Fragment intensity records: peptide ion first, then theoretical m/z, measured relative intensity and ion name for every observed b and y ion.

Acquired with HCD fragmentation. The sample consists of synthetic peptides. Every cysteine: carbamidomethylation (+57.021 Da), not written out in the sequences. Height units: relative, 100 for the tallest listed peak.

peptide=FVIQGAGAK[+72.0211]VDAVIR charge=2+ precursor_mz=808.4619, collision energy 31
175.119 17 y1
247.144 76 b2
288.203 10 y2
360.228 16 b3
387.271 5 y3
436.764 2 y7 2+
458.309 27 y4
472.282 8 y8 2+
488.287 4 b4
500.793 2 y9 2+
522.298 1 b10 2+
536.311 5 y10 2+
545.308 4 b5
564.822 2 y11 2+
573.336 19 y5
616.345 1 b6
628.852 6 y12 2+
672.404 28 y6
685.394 5 y13 2+
744.404 2 b8
872.520 28 y7
943.557 16 y8
1000.579 63 y9
1071.616 25 y10
1128.637 100 y11
1158.615 1 b11
1229.652 1 b12
1256.696 31 y12
1369.780 13 y13

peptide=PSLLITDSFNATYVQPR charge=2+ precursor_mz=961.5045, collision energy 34
175.119 24 y1
185.092 31 b2
272.172 22 y2
298.176 90 b3
400.230 14 y3
411.260 58 b4
499.299 10 y4
524.344 9 b5
662.362 10 y5
740.419 3 b7
763.410 15 y6
834.447 11 y7
948.490 19 y8
1095.558 21 y9
1182.590 50 y10
1297.617 34 y11
1398.665 100 y12
1511.749 47 y13
1624.833 15 y14
1737.917 3 y15

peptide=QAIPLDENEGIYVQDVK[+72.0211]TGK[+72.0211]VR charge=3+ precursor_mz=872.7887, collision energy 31
175.119 100 y1
200.103 62 b2
274.187 29 y2
313.187 78 b3
410.240 8 b4
416.748 5 y6 2+
474.303 16 y3
523.324 9 b5
531.325 48 y4
587.825 1 y9 2+
632.373 78 y5
638.351 3 b6
718.891 2 y11 2+
767.393 3 b7
832.489 69 y6
868.465 1 y14 2+
881.436 7 b8
931.557 26 y7
1046.584 31 y8
1047.521 2 y17 2+
1067.500 24 b10
1152.589 4 y19 2+
1174.643 32 y9
1180.584 11 b11
1273.711 8 y10
1343.648 3 b12
1436.774 16 y11
1442.716 1 b13

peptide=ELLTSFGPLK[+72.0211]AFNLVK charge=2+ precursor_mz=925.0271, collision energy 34
147.113 19 y1
243.134 100 b2
246.181 13 y2
356.218 18 b3
359.265 7 y3
457.266 6 b4
473.308 25 y4
551.337 15 y9 2+
579.848 6 y10 2+
615.342 6 b11 2+
620.377 33 y5
691.414 45 y6
748.388 3 b7
891.530 28 y7
1004.614 6 y8
1101.667 53 y9
1158.688 92 y10
1305.757 35 y11
1376.746 3 b12
1392.789 34 y12
1493.836 23 y13
1606.920 5 y14

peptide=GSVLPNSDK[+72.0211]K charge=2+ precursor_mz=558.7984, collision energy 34
145.061 1 b2
147.113 7 y1
244.129 28 b3
332.169 1 y5 2+
347.229 20 y2
357.213 2 b4
380.695 19 y6 2+
437.237 3 y7 2+
462.256 3 y3
549.288 9 y4
663.331 10 y5
760.384 100 y6
873.468 13 y7
972.536 1 y8

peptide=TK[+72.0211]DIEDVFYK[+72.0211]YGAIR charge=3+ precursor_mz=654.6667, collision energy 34
175.119 27 y1
288.203 6 y2
302.171 20 b2
330.166 2 b5 2+
359.240 7 y3
390.224 6 y6 2+
416.262 48 y4
417.198 28 b3
471.756 4 y7 2+
530.282 10 b4
579.325 100 y5
659.325 7 b5
774.352 22 b6
779.441 53 y6
873.420 11 b7
942.504 62 y7
1020.488 7 b8
1089.573 23 y8
1183.552 2 b9
1188.641 2 y9

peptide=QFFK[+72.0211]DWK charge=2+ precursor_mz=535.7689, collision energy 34
147.113 31 y1
276.134 5 b2
324.671 1 y4 2+
333.192 100 y2
398.205 8 y5 2+
423.203 4 b3
448.219 38 y3
623.319 1 b4
648.335 52 y4
738.346 1 b5
795.404 54 y5
924.425 2 b6
942.472 9 y6